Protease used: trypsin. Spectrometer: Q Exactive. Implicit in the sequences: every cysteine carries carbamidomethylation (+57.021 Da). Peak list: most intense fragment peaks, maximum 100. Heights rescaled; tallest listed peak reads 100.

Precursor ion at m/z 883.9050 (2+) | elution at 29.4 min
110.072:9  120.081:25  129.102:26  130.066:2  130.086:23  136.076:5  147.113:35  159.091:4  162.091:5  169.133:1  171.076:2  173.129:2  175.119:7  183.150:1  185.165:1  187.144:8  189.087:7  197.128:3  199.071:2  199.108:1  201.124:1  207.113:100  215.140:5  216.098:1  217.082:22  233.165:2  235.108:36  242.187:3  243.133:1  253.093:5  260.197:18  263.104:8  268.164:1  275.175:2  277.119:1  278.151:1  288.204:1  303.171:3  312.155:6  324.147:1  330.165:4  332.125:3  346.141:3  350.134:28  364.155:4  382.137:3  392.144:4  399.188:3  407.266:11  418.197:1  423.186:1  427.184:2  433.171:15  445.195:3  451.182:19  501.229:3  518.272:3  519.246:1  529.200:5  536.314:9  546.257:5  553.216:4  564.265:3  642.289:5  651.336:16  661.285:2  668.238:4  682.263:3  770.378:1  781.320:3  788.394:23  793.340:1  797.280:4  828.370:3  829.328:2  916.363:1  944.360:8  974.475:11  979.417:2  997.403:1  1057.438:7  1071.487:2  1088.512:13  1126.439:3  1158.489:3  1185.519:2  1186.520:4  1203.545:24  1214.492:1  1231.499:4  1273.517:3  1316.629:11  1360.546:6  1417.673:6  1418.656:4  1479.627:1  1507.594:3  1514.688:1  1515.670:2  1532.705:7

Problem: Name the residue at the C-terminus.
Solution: It is lysine (K).

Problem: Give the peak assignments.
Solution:
147.113	y1
260.197	y2
407.266	y3
536.314	y4
651.336	y5
788.394	y6
974.475	y7
1088.512	y8
1203.545	y9
1316.629	y10
1417.673	y11
1532.705	y12
235.108	b2
350.134	b3
451.182	b4
564.265	b5
793.340	b7
979.417	b8
1231.499	b10
1360.546	b11
129.102	y1-H2O
130.086	y1-NH3
242.187	y2-H2O
770.378	y6-H2O
1071.487	y8-NH3
1186.520	y9-NH3
1514.688	y12-H2O
1515.670	y12-NH3
332.125	b3-H2O
433.171	b4-H2O
546.257	b5-H2O
661.285	b6-H2O
207.113	a2
423.186	a4
187.144	int(TL-CO)
189.087	int(DT-CO)
197.128	int(TL-H2O)
199.071	int(DT-H2O)
215.140	int(TL)
217.082	int(DT)
253.093	int(HD)
263.104	int(FD)
277.119	int(EF)
312.155	int(DTL-H2O)
324.147	int(WH)
330.165	int(DTL)
382.137	int(HDE)
392.144	int(DEF)
445.195	int(DTLD)
529.200	int(HDEF)
553.216	int(DNWH)
110.072	H immonium
120.081	F immonium
159.091	W immonium

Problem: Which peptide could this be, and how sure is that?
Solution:
- SFDTLDNWHDEFLK 0.99